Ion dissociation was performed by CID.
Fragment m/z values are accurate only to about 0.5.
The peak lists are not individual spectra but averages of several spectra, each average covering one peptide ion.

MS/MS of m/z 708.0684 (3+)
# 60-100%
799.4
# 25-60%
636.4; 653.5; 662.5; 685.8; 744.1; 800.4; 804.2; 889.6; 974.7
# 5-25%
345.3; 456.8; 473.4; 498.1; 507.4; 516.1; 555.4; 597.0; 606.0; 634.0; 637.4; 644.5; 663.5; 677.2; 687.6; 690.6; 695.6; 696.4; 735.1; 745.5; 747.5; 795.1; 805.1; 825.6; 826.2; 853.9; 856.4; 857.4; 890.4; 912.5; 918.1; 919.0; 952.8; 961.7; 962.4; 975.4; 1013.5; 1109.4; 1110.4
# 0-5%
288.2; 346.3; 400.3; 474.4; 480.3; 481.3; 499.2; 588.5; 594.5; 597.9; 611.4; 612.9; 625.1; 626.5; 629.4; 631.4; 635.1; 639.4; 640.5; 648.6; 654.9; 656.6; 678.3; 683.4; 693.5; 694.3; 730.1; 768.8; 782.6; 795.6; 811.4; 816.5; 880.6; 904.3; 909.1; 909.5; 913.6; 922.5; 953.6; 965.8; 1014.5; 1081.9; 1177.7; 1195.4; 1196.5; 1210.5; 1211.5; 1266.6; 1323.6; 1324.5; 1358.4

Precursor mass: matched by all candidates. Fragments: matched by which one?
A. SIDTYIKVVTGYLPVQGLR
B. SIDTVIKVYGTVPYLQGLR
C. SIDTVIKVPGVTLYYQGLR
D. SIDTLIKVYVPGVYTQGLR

C: SIDTVIKVPGVTLYYQGLR. b and y ions matched to peaks: 13 for A, 21 for B, 33 for C and 12 for D.

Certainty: 99%
Ion assignments: 345.3 y3, 473.4 y4, 636.4 y5, 799.4 y6, 912.5 y7, 1013.5 y8, 507.4 y8++, 1266.6 y11, 634.0 y11++, 683.4 y12++, 747.5 y13++, 804.2 y14++, 961.7 y17++, 516.1 b5, 629.4 b6, 856.4 b8, 555.4 b11++, 606.0 b12++, 662.5 b13++, 744.1 b14++, 825.6 b15++, 889.6 b16++, 918.1 b17++, 974.7 b18++, 597.0 b12-H2O++, 653.5 b13-H2O++, 735.1 b14-H2O++, 474.4 y4 isotope, 637.4 y5 isotope, 800.4 y6 isotope, 857.4 b8 isotope, 913.6 y7 isotope, 1014.5 y8 isotope